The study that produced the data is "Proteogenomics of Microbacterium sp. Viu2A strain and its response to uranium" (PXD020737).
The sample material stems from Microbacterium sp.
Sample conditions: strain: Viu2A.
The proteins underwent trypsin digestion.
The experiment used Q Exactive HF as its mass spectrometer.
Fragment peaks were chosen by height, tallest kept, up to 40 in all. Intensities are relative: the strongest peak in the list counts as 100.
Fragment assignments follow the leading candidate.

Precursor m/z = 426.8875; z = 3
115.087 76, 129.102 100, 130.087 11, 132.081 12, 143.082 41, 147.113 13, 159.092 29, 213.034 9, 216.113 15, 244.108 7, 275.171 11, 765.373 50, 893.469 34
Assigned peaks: 115.087 [a(2)]; 129.102 [y(1)-H2O]; 130.087 [y(1)-NH3]; 143.082 [b(2)]; 147.113 [y(1)]; 159.092 [immonium W]; 216.113 [internal GW-CO]; 244.108 [internal GW]; 275.171 [y(3)]; 765.373 [y(7)]; 893.469 [y(8)]
Rank 1: AAGWKFDVEGAK [probable]
PTMs: none
Elemental formula: C59H87N15O17
Theoretical neutral mass: 1277.6404 Da
Share of listed intensity explained: 95%
Bond coverage: 5 of 11
Neutral mass: 1277.641 Da